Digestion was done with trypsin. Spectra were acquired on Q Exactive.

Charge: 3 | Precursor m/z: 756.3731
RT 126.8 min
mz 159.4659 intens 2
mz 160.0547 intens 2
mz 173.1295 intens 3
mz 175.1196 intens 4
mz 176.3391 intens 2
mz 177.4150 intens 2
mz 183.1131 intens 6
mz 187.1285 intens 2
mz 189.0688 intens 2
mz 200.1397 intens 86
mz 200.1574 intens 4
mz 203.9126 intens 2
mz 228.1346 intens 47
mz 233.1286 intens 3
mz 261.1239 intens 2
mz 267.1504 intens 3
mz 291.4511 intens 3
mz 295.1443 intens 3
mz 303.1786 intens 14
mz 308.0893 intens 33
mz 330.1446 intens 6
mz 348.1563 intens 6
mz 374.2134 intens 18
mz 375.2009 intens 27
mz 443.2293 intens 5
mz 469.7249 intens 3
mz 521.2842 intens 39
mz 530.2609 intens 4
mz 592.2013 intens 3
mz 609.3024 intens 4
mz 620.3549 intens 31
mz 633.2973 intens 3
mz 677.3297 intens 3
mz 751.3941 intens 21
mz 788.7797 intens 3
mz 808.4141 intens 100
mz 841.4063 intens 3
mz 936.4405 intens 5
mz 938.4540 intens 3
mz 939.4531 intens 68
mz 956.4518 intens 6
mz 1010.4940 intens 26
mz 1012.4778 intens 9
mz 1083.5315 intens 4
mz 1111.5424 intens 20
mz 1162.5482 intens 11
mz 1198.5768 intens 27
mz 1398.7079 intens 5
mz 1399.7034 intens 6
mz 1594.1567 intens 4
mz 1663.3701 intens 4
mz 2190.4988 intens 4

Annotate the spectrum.
808.4141 is y8, 200.1397 is a2, 939.4531 is y9, 228.1346 is b2, 521.2842 is y5, 620.3549 is y6, 1198.5768 is y12, 375.2009 is b3, 1010.4940 is y10, 751.3941 is y7, 1111.5424 is y11, 374.2134 is y4, 303.1786 is y3, 956.4518 is b8, 348.1563 is internal-SPY, 330.1446 is internal-SPY-H2O, 609.3024 is b5, 175.1196 is y1, 938.4540 is b8-H2O, 295.1443 is internal-FF, 233.1286 is internal-PY-CO, 267.1504 is internal-FF-CO, 261.1239 is internal-PY, 189.0688 is internal-MG

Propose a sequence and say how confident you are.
{"NIFFSPYSISTAMGMVFAGAR": 0.99}

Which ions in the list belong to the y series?
y1, y3, y4, y5, y6, y7, y8, y9, y10, y11 and y12.

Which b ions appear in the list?
b2, b3, b5 and b8.

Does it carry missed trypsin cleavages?
No missed sites.